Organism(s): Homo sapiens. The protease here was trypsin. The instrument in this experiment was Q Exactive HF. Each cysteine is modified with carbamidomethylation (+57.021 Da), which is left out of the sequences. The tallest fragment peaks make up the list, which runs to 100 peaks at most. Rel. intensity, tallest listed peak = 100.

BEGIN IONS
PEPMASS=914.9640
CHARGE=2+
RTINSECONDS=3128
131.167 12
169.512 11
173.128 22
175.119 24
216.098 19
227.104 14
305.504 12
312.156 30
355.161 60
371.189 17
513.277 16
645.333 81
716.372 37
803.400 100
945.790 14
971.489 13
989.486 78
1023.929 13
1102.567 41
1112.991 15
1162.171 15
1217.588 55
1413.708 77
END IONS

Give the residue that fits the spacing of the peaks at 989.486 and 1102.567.
The gap comes to 113.081. The residue that fits is leucine or isoleucine (L/I), residue mass 113.084.

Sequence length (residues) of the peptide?
It contains 17 residues.

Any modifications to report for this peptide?
No, there is none to report.

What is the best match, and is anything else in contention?
VTTNPVDLWSAPSSQAR (prob. 99%)

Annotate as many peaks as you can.
173.128 a2, 175.119 y1, 216.098 int(TN), 312.156 int(PVD), 513.277 b5, 645.333 y6, 716.372 y7, 803.400 y8, 971.489 y9-H2O, 989.486 y9, 1102.567 y10, 1217.588 y11, 1413.708 y13

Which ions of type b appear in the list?
b5.